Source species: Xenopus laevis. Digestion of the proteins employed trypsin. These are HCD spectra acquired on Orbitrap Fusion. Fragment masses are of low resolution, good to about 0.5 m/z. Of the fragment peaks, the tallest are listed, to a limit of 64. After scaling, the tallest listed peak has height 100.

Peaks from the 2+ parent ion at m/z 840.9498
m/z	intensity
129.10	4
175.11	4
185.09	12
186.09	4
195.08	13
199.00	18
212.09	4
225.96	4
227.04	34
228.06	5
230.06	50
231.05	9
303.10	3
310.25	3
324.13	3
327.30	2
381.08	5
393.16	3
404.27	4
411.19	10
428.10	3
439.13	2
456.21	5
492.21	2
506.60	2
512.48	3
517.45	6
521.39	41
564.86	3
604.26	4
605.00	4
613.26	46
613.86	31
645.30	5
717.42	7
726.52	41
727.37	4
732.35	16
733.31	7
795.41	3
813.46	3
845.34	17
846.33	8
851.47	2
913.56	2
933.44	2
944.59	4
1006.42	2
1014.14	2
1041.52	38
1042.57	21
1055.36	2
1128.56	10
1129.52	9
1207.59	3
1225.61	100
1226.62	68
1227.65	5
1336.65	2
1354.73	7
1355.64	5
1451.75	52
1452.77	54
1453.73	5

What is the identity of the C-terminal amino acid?
Residue: arginine (R).

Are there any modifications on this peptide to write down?
No modification to report.

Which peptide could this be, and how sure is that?
TQPEPSPVLSQLTQR
Reliability: very strong

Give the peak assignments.
175.11 -> y1 | 212.09 -> b2-H2O | 230.06 -> b2 | 303.10 -> y2 | 404.27 -> y3 | 428.10 -> a4 | 439.13 -> b4-NH3 | 456.21 -> b4 | 521.39 -> y9++ | 564.86 -> y10++ | 613.26 -> y11++ | 645.30 -> y5 | 726.52 -> y13++ | 732.35 -> y6 | 733.31 -> y6 iso1 | 845.34 -> y7 | 846.33 -> y7 iso1 | 944.59 -> y8 | 1041.52 -> y9 | 1042.57 -> y9 iso1 | 1128.56 -> y10 | 1129.52 -> y10 iso1 | 1207.59 -> y11-H2O | 1225.61 -> y11 | 1226.62 -> y11 iso1 | 1336.65 -> y12-H2O | 1354.73 -> y12 | 1355.64 -> y12 iso1 | 1451.75 -> y13 | 1452.77 -> y13 iso1

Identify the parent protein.
UBA domain-containing protein (XELAEV_18000138mg, A0A974BQT3), residues 479 to 493; it is shared, with other genes numbering 1.

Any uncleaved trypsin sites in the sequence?
Zero.

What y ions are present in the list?
y1, y2, y3, y5, y6, y7, y8, y9, y10, y11, y12 and y13.

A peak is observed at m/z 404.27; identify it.
m/z 404.27 represents y3, namely the last 3 residues (TQR), charge 1+.